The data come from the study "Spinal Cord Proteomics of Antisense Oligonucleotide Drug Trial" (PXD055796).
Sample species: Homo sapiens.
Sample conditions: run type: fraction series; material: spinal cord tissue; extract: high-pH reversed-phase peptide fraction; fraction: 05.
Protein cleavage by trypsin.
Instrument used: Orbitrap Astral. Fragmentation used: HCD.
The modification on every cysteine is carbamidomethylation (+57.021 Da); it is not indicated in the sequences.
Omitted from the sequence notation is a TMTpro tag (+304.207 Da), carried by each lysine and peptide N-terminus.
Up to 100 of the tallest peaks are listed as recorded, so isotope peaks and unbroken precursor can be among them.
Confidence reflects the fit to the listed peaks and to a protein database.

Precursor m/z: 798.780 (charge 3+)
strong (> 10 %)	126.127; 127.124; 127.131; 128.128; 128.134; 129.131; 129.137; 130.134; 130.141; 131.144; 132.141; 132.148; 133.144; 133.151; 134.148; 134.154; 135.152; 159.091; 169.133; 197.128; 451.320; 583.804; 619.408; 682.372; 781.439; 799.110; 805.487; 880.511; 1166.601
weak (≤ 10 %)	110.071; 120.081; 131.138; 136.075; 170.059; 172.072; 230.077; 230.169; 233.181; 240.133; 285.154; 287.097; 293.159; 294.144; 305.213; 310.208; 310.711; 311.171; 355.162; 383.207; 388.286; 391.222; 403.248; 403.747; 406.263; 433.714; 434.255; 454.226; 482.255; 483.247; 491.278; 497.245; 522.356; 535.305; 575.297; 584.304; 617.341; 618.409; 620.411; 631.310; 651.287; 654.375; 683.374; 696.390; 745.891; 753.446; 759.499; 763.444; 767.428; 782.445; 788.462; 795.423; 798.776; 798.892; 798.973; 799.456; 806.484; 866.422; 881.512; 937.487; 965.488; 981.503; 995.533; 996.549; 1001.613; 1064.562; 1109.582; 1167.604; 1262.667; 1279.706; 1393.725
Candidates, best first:
- TEFVVDNGLNPVWPAK, 0.99
Mods: only the fixed ones | Formula: C99[13C]14H174N22[15N]4O30 | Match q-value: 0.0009 | Protein match: 1-phosphatidylinositol 4,5-bisphosphate phosphodiesterase gamma-1 (PLCG1, P19174) | Protein positions: 1128-1143 | Protein's organism: Homo sapiens | Observed mass: 2393.318 Da | Residues the ladder does not order: L9-N10, P11-V12
Identified fragments: 120.081 is imm F, 126.127 is reporter ion, 127.124 is reporter ion, 127.131 is reporter ion, 128.128 is reporter ion, 128.134 is reporter ion, 129.131 is reporter ion, 129.137 is reporter ion, 130.134 is reporter ion, 130.141 is reporter ion, 131.138 is reporter ion, 131.144 is reporter ion, 132.141 is reporter ion, 132.148 is reporter ion, 133.144 is reporter ion, 133.151 is reporter ion, 134.148 is reporter ion, 134.154 is reporter ion, 135.152 is reporter ion, 159.091 is imm W, 169.133 is internal-PV-CO, 172.072 is internal-NG, 197.128 is internal-PV, 230.077 is internal-DN, 285.154 is internal-NGL, 287.097 is internal-DNG, 305.213 is intact tag, 310.208 is y3++, 310.711 is y3++ M+1, 311.171 is internal-NPV, 383.207 is internal-PVW, 403.248 is y4++, 403.747 is y4++ M+1, 406.263 is b1, 451.320 is y1, 522.356 is y2, 535.305 is b2, 619.408 is y3, 620.411 is y3 M+1, 654.375 is a3, 682.372 is b3, 683.374 is b3 M+1, 753.446 is a4, 781.439 is b4, 782.445 is b4 M+1, 788.462 is y4-NH3, 798.776 is p+++, 805.487 is y4, 806.484 is y4 M+1, 880.511 is b5, 881.512 is b5 M+1, 995.533 is b6, 1001.613 is y6, 1109.582 is b7, 1166.601 is b8, 1167.604 is b8 M+1, 1262.667 is b9-NH3, 1393.725 is b10